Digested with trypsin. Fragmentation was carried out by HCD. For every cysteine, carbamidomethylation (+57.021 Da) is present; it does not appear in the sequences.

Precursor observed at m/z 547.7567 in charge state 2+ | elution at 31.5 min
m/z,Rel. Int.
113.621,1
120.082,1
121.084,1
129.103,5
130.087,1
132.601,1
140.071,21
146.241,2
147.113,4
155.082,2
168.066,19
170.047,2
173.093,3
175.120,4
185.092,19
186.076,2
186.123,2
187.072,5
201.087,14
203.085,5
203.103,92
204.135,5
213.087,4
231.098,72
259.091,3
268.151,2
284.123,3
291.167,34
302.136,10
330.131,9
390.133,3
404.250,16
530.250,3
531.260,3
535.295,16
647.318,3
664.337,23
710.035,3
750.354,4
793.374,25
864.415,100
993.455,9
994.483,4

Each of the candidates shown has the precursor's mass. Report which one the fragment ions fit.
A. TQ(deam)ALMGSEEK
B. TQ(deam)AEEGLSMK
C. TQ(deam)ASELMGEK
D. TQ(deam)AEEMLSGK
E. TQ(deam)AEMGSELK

D
Matched b and y ions stand at 6 for A, 9 for B, 6 for C, 12 for D and 7 for E.

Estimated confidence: almost certain, 99%
Labelled peaks: 129.10: y1-H2O, 130.09: y1-NH3, 147.11: y1, 173.09: internal Q(deam)A-CO, 186.12: y2-H2O, 201.09: internal Q(deam)A, 203.10: a2, 204.14: y2, 213.09: b2-H2O, 231.10: b2, 259.09: internal EE, 268.15: y5(2+), 284.12: b3-H2O, 291.17: y3, 302.14: b3, 330.13: internal Q(deam)AE, 390.13: internal EEM, 404.25: y4, 535.30: y5, 664.34: y6, 793.37: y7, 864.42: y8, 993.46: y9